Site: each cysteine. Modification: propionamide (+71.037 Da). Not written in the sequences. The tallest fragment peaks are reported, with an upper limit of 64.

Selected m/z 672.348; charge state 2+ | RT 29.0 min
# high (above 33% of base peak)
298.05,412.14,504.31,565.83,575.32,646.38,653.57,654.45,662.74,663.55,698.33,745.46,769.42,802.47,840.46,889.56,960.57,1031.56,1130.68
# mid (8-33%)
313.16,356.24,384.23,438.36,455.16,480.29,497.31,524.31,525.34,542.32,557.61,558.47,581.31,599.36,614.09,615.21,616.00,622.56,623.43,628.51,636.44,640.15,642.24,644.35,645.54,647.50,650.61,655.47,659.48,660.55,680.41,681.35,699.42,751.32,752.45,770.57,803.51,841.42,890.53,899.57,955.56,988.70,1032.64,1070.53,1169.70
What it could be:
1. NVVAASGVAADDVR (almost certain)
Modified residues: none
Molecular formula: C55H94N18O21
Monoisotopic mass: 1342.6841 Da
Labelled peaks: 313.16 is b3, 356.24 is a4, 384.23 is b4, 438.36 is b5-NH3, 455.16 is b5, 504.31 is y4, 524.31 is b6-H2O, 525.34 is b6-NH3, 542.32 is b6, 565.83 is y12++, 575.32 is y5, 581.31 is b7-H2O, 599.36 is b7, 646.38 is y6, 647.50 is y6 M+1, 663.55 is p-H2O++, 680.41 is b8-H2O, 681.35 is b8-NH3, 698.33 is b8, 699.42 is b8 M+1, 745.46 is y7, 752.45 is b9-NH3, 769.42 is b9, 770.57 is b9 M+1, 802.47 is y8, 803.51 is y8 M+1, 840.46 is b10, 841.42 is b10 M+1, 889.56 is y9, 890.53 is y9 M+1, 955.56 is b11, 960.57 is y10, 1031.56 is y11, 1032.64 is y11 M+1, 1070.53 is b12, 1130.68 is y12, 1169.70 is b13

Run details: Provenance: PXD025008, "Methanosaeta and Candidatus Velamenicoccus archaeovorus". The sample: run type: fraction series; organism: Methanosaeta and Candidatus Velamenicoccus archaeovorus (enrichment culture); material: cells; medium: methanogenic medium with limonene as carbon source; extract: 10 000 S pellet (10kS cells); fraction: gel slice 10. Protein cleavage by trypsin. Mass spectrometer: LTQ Orbitrap Velos. Fragmentation method: CID. Fragments were measured at unit resolution, so match them within 0.5 m/z.